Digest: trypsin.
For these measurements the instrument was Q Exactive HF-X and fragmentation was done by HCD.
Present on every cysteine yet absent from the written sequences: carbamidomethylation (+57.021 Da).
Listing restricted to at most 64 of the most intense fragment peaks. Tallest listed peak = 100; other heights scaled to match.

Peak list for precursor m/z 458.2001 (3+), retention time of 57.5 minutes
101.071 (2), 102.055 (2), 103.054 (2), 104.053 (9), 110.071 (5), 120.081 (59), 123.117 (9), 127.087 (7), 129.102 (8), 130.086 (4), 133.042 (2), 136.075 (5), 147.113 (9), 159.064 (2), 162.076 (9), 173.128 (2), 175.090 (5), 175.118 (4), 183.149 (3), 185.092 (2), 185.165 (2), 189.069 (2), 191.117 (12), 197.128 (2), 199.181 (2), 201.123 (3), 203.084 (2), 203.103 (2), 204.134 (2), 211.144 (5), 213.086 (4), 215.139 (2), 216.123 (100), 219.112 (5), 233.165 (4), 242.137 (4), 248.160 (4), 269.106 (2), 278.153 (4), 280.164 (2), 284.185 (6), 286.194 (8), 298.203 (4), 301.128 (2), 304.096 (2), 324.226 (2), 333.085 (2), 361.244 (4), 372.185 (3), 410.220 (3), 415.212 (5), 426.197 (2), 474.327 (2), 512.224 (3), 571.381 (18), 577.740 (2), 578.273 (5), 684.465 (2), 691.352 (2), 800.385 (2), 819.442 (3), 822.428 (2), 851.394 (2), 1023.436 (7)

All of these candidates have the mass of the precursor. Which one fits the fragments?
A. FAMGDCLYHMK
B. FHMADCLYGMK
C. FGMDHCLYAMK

Candidate A. Matches (b and y ions) = 11 for A, 2 for B and 2 for C.

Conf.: 0.99
Fragment assignments:
104.053: Imm-M
110.071: Imm-H
120.081: Imm-F
129.102: y_1-H2O
130.086: y_1-NH3
133.042: Imm-C(cam)
136.075: Imm-Y
147.113: y_1
191.117: a_2
219.112: b_2
278.153: y_2
304.096: internal MGD
333.085: internal GDC
415.212: y_3
426.197: y_6++
512.224: y_8++
577.740: y_9++
578.273: y_4
691.352: y_5
851.394: y_6
1023.436: y_8